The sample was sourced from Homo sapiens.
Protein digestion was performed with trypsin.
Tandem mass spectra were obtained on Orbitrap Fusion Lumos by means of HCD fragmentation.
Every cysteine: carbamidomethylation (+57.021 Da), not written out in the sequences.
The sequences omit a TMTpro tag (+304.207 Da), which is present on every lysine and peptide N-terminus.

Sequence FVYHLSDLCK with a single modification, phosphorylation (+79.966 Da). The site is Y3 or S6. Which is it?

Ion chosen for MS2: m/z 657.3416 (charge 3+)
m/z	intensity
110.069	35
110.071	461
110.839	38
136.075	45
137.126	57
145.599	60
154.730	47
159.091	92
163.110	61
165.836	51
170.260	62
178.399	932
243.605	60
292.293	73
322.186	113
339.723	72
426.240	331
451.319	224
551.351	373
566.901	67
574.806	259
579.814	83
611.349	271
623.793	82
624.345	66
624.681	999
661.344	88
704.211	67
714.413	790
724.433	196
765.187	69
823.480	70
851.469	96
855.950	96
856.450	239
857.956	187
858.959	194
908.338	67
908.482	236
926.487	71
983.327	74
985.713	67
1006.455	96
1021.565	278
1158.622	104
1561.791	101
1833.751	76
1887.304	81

b4++ at 426.240, b3 at 714.413 and b4 at 851.469: consistent with S6, not with Y3. The site is S6, and the peptide is written FVYHLS[Phospho]DLCK.

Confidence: near certain
Peak assignments:
y1 451.319
y2 611.349
y3 724.433
y5 1006.455
b2 551.351
b3 714.413
b4 851.469
b4++ 426.240
b7++ 623.793
y5-H3PO4 908.482
y6-H3PO4 1021.565
y7-H3PO4 1158.622
y7-H3PO4++ 579.814
y8-H3PO4++ 661.344
b7-H3PO4++ 574.806
a4 823.480
prec-H3PO4+++ 624.681
imm H 110.071
imm Y 136.075